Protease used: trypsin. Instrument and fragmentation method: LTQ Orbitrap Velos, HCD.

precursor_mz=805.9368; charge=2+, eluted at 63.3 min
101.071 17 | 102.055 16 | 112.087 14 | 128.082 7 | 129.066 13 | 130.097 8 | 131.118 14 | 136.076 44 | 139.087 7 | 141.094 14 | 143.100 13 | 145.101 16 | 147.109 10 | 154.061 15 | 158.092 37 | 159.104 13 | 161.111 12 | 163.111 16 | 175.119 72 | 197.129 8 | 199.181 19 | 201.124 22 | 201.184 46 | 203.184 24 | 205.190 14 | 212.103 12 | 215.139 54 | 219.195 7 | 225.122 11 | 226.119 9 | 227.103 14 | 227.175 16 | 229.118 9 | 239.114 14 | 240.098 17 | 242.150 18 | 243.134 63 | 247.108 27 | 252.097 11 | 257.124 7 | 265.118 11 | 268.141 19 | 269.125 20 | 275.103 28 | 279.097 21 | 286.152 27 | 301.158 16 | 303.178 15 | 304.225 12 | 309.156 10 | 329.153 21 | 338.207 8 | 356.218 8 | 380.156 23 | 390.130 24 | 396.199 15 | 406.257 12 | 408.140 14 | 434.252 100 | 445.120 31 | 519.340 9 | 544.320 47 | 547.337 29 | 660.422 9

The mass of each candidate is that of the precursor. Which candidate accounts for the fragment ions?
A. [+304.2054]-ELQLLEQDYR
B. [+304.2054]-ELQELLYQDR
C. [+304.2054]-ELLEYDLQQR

[+304.2054]-ELLEYDLQQR, listed as C.

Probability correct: 99%
Peak labels: {"175.119": "y1", "303.178": "y2", "544.320": "y4", "434.252": "b1", "547.337": "b2", "660.422": "b3", "158.092": "y1-NH3", "286.152": "y2-NH3", "406.257": "a1", "519.340": "a2", "338.207": "int. LLE-H2O", "356.218": "int. LLE", "390.130": "int. EYD-H2O", "408.140": "int. EYD", "101.071": "Q immonium", "102.055": "E immonium", "112.087": "R-NH3 immonium", "136.076": "Y immonium"}